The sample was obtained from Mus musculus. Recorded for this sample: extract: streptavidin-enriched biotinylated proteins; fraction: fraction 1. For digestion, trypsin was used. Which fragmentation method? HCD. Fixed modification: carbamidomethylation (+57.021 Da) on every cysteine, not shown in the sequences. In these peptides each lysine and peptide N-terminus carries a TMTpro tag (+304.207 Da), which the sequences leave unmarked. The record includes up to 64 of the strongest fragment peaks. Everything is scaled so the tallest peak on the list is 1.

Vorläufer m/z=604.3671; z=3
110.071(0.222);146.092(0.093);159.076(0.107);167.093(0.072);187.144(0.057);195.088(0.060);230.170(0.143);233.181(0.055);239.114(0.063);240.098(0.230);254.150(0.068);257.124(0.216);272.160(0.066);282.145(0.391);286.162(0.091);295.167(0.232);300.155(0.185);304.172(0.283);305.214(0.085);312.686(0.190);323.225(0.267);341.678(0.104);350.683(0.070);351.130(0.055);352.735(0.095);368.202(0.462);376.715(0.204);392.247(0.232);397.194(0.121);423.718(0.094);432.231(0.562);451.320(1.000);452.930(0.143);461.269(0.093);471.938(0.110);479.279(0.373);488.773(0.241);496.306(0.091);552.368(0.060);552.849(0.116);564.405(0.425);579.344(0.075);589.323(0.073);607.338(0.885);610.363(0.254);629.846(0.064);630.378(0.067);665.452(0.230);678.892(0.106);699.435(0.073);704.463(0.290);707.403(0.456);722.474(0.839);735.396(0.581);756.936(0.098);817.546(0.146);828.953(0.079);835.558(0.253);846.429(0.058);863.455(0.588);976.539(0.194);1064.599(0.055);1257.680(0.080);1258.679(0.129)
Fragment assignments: 451.320 is y1; 607.338 is b3; 722.474 is y4; 863.455 is b5; 735.396 is b4; 707.403 is a4; 564.405 is y2; 479.279 is b2; 704.463 is y4-H2O; 835.558 is y5; 392.247 is b1; 665.452 is y3; 257.124 is int. QQ; 976.539 is b6; 817.546 is y5-H2O; 159.076 is int. GT; 352.735 is y4-H2O 2+; 461.269 is b2-H2O; 305.214 is whole tag; 579.344 is a3; 589.323 is b3-H2O; 254.150 is int. LGT-H2O; 272.160 is int. LGT; 846.429 is b5-NH3
Possible peptides:
1. SSQQQLLGTLK | secure, 99%
PTMs: only the fixed ones; Formula: C67[13C]14H141N17[15N]4O24; Explained intensity: 55%; Backbone bonds with an ion: 10 of 10; Protein match: Propionyl-CoA carboxylase alpha chain, mitochondrial (Pcca, Q91ZA3); Residues: 21-31; Protein's organism: Mus musculus; Order not shown by the fragments: none